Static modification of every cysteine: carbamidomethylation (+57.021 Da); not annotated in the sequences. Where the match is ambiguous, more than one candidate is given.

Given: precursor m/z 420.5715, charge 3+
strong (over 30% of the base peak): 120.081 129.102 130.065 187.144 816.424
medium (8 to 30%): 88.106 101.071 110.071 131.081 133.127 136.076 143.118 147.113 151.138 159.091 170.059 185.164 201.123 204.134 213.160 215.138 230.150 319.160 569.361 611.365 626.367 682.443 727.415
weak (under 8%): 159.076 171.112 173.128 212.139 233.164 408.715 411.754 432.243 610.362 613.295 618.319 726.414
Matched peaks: 187.14 a2; 129.10 y1-H2O; 816.42 y7; 204.13 y2; 159.09 immonium W; 215.14 b2; 319.16 y3; 147.11 y1; 618.32 y5; 613.30 internal PTWLD; 432.24 y4; 408.72 y7^2
Likeliest peptide: TLTKPTWLDGK
Confidence: firm
Not ruled out: none
Modifications: none | Chemical formula: C58H94N14O17 | Monoisotopic mass: 1258.6921 Da | Taxon: Homo sapiens | Observed mass: 1258.693 Da | Order not fixed by the main ion series: T1-L2, T3-K4, P5-T6

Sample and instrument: The sample material stems from Homo sapiens. Sample details: strain: HCA2-hTert; material: primary fibroblasts; genotype: ATG5 knockout; treatment: heavy SILAC labeling (13C6 Arg, 13C6 Lys); time: 4 days of labeling; medium: SILAC MEM with 15% dialyzed FBS; setting: confluent quiescent culture; fraction: 8. Peptides were fragmented with HCD.